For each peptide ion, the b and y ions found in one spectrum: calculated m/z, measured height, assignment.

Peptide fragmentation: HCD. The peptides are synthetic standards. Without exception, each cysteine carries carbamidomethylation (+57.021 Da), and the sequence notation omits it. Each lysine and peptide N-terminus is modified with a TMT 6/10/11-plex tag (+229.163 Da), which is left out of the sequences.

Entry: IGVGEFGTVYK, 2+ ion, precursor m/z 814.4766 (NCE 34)
343.254	100	b1+
376.276	83	y1+
400.276	68	b2+
499.344	74	b3+
539.339	88	y2+
556.366	27	b4+
638.407	28	y3+
685.408	70	b5+
739.455	18	y4+
796.477	56	y5+
832.477	26	b6+
889.498	14	b7+
943.545	56	y6+
990.546	32	b8+
1072.588	16	y7+
1089.614	35	b9+
1129.609	78	y8+
1228.677	16	y9+
1252.677	21	b10+
1285.699	92	y10+

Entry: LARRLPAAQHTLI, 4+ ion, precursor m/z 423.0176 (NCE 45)
132.102	15	y1+
242.836	11	b4+++
245.186	10	y2+
285.700	6	b3++
312.882	4	b6+++
336.561	19	b7+++
343.254	16	b1+
360.240	19	b8+++
363.750	15	b4++
402.926	84	b9+++
414.291	8	b2+
420.292	5	b5++
448.612	3	b10+++
468.819	12	b6++
504.337	58	b7++
539.856	100	b8++
570.393	7	b3+
603.885	58	b9++
1078.705	4	b8+

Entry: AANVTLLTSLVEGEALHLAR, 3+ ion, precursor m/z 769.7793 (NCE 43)
175.119	15	y1+
246.156	11	y2+
248.653	3	y4++
301.207	6	b1+
340.714	2	y6++
359.240	11	y3+
372.244	13	b2+
486.287	61	b3+
496.299	17	y4+
585.356	50	b4+
609.383	10	y5+
680.420	25	y6+
686.403	100	b5+
799.488	82	b6+
809.463	6	y7+
866.484	44	y8+
912.572	18	b7+
995.527	43	y9+
1013.619	4	b8+
1094.595	29	y10+
1100.651	2	b9+
1207.679	7	y11+
1294.711	11	y12+
1395.759	8	y13+
1508.843	2	y14+

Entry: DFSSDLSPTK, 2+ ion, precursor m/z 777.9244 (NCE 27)
345.197	49	b1+
376.276	31	y1+
477.323	4	y2+
492.266	22	b2+
574.376	84	y3+
579.298	16	b3+
661.408	41	y4+
666.330	9	b4+
774.492	75	y5+
781.357	100	b5+
889.519	7	y6+
894.441	21	b6+
976.551	8	y7+
981.473	28	b7+
1063.583	10	y8+
1179.573	4	b9+
1210.652	9	y9+

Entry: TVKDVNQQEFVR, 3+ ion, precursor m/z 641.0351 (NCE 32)
175.119	46	y1+
274.187	2	y2+
331.218	11	b1+
394.276	10	b3++
421.256	19	y3+
430.286	6	b2+
451.789	100	b4++
501.323	25	b5++
550.298	7	y4+
558.345	31	b6++
622.374	32	b7++
678.357	10	y5+
686.403	33	b8++
746.409	18	y10++
750.925	95	b9++
795.944	18	y11++
824.459	47	b10++
873.993	41	b11++
902.571	3	b4+
920.458	22	y7+
1019.527	55	y8+
1115.682	3	b6+
1134.554	13	y9+
1243.741	2	b7+

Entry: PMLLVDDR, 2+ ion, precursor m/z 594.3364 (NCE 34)
175.119	40	y1+
290.146	100	y2+
405.173	1	y3+
458.263	7	b2+
504.241	1	y4+
571.348	13	b3+
617.325	3	y5+
684.432	13	b4+
730.409	2	y6+
783.500	7	b5+
861.450	1	y7+
898.527	46	b6+
1013.554	11	b7+